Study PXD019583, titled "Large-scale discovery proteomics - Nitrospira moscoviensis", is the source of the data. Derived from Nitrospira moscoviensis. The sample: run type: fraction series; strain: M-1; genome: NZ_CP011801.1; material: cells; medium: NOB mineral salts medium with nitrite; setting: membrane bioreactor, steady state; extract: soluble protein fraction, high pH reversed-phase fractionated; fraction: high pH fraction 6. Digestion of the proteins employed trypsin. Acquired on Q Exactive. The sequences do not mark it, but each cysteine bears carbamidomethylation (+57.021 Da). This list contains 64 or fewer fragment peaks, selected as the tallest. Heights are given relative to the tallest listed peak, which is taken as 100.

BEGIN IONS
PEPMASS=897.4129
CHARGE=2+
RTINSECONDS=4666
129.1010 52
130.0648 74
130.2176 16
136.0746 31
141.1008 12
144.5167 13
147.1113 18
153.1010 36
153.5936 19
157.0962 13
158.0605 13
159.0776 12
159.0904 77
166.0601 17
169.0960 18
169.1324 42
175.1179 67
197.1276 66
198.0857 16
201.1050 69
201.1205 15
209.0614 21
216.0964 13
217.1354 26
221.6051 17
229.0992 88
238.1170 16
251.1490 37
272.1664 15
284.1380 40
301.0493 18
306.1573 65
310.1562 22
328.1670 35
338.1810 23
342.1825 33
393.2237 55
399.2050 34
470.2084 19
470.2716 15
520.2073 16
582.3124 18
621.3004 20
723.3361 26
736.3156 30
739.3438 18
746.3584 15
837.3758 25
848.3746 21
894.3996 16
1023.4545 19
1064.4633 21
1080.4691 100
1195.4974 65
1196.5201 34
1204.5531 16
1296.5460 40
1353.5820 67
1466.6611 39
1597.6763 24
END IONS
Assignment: VPMLGTN[Deamidated]GWNSQDFAR (near certain, 99%)
Modified residues: deamidation on N7
Calculated monoisotopic mass: 1792.8203 Da
Explained intensity: 53%
Bonds covered: 11 of 15
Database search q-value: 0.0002
Species: Nitrospira moscoviensis
Peak assignments: y9+ = 1080.4691; int. PM = 229.0992; imm(W) = 159.0904; int. PM-CO = 201.1050; y1+ = 175.1179; y12+ = 1353.5820; b2+ = 197.1276; y10+ = 1195.4974; y3+ = 393.2237; a2+ = 169.1324; y11+ = 1296.5460; y13+ = 1466.6611; b3+ = 328.1670; int. PMLG = 399.2050; int. PML = 342.1825; y6+ = 723.3361; y7+ = 837.3758; y14+ = 1597.6763; b3-H2O+ = 310.1562; y8+ = 1023.4545; int. SQ-H2O = 198.0857; int. SQ = 216.0964